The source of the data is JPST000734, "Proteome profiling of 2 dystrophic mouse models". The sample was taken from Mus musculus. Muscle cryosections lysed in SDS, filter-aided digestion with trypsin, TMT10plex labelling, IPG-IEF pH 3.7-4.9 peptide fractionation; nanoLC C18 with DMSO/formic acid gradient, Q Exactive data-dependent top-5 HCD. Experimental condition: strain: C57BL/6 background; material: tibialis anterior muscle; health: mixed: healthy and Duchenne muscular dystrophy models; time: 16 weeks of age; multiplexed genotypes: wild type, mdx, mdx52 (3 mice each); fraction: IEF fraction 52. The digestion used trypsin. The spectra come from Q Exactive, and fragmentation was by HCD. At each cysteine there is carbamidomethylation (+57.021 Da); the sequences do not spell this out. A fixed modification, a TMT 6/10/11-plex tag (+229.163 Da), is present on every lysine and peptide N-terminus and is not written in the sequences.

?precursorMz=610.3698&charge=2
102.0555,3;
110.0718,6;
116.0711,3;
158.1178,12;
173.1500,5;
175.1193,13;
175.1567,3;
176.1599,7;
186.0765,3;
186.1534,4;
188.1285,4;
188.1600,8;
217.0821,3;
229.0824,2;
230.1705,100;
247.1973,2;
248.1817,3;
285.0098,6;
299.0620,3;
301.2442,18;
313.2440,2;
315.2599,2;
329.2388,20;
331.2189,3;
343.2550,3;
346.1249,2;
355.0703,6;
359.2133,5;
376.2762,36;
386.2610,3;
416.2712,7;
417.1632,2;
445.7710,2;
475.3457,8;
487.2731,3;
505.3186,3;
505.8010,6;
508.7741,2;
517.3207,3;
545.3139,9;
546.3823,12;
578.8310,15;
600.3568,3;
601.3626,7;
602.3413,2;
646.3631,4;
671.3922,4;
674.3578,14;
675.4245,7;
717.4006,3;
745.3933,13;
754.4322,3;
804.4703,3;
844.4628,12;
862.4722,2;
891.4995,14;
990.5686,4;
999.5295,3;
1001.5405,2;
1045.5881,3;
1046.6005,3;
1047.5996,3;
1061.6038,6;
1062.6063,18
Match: VSEEAVK
Probability: 99%
PTMs: only the fixed ones
Monoisotopic mass: 1218.7225 Da
Matched intensity: 60%
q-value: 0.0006
Protein: Protein phosphatase 1B (Ppm1b, P36993)
Order not shown by the fragments: none
Ion assignments:
immonium E 102.0555
whole tag 230.1705
a1 301.2442
b1 329.2388
int(SEE) 346.1249
y1 376.2762
b2 416.2712
int(SEEA) 417.1632
y2 475.3457
a3 517.3207
b3 545.3139
y3 546.3823
precursor-H2O++ 601.3626
a4 646.3631
b4 674.3578
y4 675.4245
a5 717.4006
b5 745.3933
y5 804.4703
b6 844.4628
y6 891.4995